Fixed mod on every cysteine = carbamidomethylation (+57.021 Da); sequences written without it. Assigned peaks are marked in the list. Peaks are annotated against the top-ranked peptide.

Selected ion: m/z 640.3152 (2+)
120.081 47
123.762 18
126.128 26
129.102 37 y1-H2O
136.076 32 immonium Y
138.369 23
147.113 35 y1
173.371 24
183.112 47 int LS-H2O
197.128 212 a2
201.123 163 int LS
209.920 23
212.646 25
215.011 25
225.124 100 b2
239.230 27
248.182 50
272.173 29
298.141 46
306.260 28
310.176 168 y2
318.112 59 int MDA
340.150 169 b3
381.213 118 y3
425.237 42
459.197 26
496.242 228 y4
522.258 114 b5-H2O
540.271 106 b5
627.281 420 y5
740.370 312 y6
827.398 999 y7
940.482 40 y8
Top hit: [-17.0265]-QIDLSLMDAYK
Assignment confidence: 99%
Next best: none
Elemental formula: C57H90N12O19S
Monoisotopic mass: 1278.6166 Da
Share of listed intensity explained: 88%
Bonds covered: 9 of 10
Order not fixed by the main ion series: Q1-I2

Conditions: Species in the dataset: Spodoptera frugiperda and Trichoplusia ni. The sample: strain: High Five; material: cells; extract: tryptic peptides, high pH reversed-phase prefractionated; method: MaxQuant Andromeda peak list, HCD FTMS. For digestion, trypsin was used. These are deconvoluted peaks, so an ion of higher charge, the precursor included, can appear at its 1+ m/z.